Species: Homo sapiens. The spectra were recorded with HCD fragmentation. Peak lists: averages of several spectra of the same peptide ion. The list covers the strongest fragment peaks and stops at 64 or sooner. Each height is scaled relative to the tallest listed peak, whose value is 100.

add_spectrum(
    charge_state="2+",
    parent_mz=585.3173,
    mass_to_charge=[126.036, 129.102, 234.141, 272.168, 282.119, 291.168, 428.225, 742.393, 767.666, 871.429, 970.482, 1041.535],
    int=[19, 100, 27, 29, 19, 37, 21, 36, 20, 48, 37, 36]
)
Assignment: KAVETAAAHGSK (near certain, 99%)
Mods: none | Calculated monoisotopic mass: 1168.6200 Da | Share of listed intensity explained: 84% | Backbone bonds with an ion: 6 of 11 | Order not shown by the fragments: E4-A8, S11-K12
Identified fragments:
- y1-H2O, 129.10
- y2, 234.14
- internal HGS, 282.12
- y3, 291.17
- y4, 428.23
- b8, 742.39
- y9, 871.43
- y10, 970.48
- y11, 1041.54